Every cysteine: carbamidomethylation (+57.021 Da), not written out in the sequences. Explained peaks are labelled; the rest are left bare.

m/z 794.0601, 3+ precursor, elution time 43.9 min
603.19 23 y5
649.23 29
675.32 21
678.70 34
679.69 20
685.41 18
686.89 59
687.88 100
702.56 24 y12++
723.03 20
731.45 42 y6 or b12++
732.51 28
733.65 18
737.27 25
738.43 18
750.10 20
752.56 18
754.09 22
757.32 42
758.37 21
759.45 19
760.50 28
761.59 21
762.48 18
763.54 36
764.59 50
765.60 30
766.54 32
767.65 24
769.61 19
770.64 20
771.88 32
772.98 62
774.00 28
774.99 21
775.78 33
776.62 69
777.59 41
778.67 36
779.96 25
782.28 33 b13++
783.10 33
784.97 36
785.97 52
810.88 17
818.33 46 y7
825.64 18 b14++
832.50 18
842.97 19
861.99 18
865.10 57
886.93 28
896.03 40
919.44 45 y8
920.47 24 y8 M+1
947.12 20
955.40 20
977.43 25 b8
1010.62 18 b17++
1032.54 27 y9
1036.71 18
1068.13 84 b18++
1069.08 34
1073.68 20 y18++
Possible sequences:
* AYDKLQEENKELTSQLEDAR: 0.99
Backbone bonds with an ion: 9 of 19
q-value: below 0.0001
Observed mass: 2379.158 Da
Residues whose order the peaks leave open: A1-Y2, D3-E8, N9-E11, L16-E17, A19-R20

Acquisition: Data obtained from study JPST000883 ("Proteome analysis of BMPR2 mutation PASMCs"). The sample was prepared from Mus musculus. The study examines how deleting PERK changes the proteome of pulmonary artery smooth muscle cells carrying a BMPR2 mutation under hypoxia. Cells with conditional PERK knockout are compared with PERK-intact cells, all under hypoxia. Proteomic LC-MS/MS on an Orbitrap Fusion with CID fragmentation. Experimental condition: material: pulmonary artery smooth muscle cells; treatment: hypoxia. Cleavage enzyme: trypsin. The peptides were measured on Orbitrap Fusion ETD. Expect fragment mass errors of up to 0.5 m/z.